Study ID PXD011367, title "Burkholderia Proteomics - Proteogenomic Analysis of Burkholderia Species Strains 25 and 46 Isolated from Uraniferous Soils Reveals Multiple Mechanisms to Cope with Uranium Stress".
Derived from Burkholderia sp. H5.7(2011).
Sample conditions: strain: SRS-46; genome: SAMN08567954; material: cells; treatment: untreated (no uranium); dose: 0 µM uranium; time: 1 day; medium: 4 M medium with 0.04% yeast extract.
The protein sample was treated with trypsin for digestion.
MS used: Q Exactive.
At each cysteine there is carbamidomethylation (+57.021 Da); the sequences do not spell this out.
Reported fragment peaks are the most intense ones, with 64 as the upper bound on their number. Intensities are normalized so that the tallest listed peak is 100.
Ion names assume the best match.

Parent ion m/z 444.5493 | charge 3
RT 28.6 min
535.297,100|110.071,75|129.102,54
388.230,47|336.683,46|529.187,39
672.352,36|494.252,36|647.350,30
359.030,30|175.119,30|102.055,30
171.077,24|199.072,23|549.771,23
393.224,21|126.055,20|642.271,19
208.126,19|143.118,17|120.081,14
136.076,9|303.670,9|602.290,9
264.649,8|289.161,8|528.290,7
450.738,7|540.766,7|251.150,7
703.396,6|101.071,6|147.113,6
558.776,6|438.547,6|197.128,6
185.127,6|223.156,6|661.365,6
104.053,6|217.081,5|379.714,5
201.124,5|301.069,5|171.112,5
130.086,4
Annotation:
| m/z | ion |
|---|---|
| 175.119 | y1+ |
| 289.161 | y2+ |
| 388.230 | y3+ |
| 535.297 | y4+ |
| 672.352 | y5+ |
| 336.683 | y5++ |
| 393.224 | y6++ |
| 450.738 | y7++ |
| 494.252 | y8++ |
| 558.776 | y9++ |
| 602.290 | y10++ |
| 549.771 | y9-H2O++ |
| 199.072 | b2-NH3+ |
| 529.187 | b5-H2O+ |
| 642.271 | b6-H2O+ |
| 101.071 | a1+ |
| 438.547 | precursor-H2O+++ |
| 217.081 | int(SE) |
| 223.156 | int(LH-CO) |
| 251.150 | int(LH) |
| 102.055 | immonium E |
| 110.071 | immonium H |
| 120.081 | immonium F |
Interpretation: QSESDLHFVNR
Posterior probability: 0.99
PTMs: none; Elemental formula: C56H86N18O20; Calculated mass: 1330.6266 Da; Precursor mass error: -0.4 ppm; Bonds covered: 10 of 10; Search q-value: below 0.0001; Precursor neutral mass: 1330.626 Da; Order not shown by the fragments: none